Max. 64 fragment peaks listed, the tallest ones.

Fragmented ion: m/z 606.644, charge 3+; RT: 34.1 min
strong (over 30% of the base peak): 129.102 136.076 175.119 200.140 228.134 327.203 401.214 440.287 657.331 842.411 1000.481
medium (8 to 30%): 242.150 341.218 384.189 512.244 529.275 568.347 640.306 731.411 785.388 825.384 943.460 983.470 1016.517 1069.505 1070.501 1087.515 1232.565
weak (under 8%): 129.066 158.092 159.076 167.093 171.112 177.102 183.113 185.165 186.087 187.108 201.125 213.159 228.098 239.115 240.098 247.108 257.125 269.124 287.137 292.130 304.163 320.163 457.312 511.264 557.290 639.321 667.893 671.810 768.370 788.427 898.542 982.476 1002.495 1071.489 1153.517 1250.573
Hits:
* (cam)-VAVLQYSGTGQQQPER | favoured, 75%
Assigned peaks: {"175.119": "y1", "304.163": "y2", "401.214": "y3", "529.275": "y4", "657.331": "y5", "785.388": "y6", "842.411": "y7", "943.460": "y8", "1000.481": "y9", "1087.515": "y10", "1250.573": "y11", "228.134": "b2", "327.203": "b3", "440.287": "b4", "568.347": "b5", "731.411": "b6", "158.092": "y1-NH3", "287.137": "y2-NH3", "384.189": "y3-NH3", "511.264": "y4-H2O", "512.244": "y4-NH3", "639.321": "y5-H2O", "640.306": "y5-NH3", "320.163": "y5-H2O 2+", "768.370": "y6-NH3", "825.384": "y7-NH3", "982.476": "y9-H2O", "1069.505": "y10-H2O", "1232.565": "y11-H2O", "129.102": "a1", "200.140": "a2", "159.076": "int. GT", "171.112": "int. AV", "185.165": "int. VL-CO", "186.087": "int. GQ", "213.159": "int. VL", "242.150": "int. LQ", "257.125": "int. QQ", "292.130": "int. QY", "341.218": "int. VLQ", "136.076": "immonium Y", "1070.501": "y10-H2O M+1"}

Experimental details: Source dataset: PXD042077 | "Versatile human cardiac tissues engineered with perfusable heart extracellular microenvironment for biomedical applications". The material is from Sus scrofa domesticus. Recorded for this sample: material: decellularized heart extracellular matrix hydrogel. Proteolytic enzyme: trypsin. Data were collected with HCD fragmentation on Q Exactive HF.